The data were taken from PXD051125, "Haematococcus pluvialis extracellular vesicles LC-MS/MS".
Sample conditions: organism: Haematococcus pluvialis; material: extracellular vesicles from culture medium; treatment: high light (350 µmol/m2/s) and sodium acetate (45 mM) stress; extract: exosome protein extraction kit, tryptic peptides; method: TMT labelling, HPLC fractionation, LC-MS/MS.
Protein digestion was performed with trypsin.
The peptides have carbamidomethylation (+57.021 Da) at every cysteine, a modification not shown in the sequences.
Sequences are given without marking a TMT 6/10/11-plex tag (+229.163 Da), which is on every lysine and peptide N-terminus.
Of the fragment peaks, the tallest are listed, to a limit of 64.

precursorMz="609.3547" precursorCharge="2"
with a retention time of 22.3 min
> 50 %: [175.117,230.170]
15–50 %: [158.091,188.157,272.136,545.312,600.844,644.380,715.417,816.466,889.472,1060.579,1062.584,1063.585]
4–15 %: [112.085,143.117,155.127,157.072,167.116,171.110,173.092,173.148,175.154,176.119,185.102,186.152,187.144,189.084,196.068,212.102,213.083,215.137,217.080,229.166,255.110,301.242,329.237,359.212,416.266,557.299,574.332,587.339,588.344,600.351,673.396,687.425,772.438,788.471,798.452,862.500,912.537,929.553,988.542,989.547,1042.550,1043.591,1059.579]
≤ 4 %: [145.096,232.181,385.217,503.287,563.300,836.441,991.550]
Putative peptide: VSEVATINR, 0.99
Modified residues: only the fixed ones | Calculated mass: 1216.6978 Da | Intensity explained: 65% | Bond coverage: 8 of 8 | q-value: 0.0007
Ions assigned:
ion	m/z
y1	175.117
y4	503.287
y5	574.332
y6	673.396
y8	889.472
b1	329.237
b2	416.266
b3	545.312
b4	644.380
b5	715.417
b6	816.466
b7	929.553
b8	1043.591
y1-17	158.091
y2-17	272.136
y3-17	385.217
y5-17	557.299
b6-18	798.452
a1	301.242
a5	687.425
a6	788.471
p-18^2	600.351
p-17^2	600.844
internal-AT-28	145.096
internal-AT	173.092
internal-TI-28	187.144
internal-TI	215.137
internal-SE	217.080
R-17 immonium	112.085
intact tag	230.170
y1 13C	176.119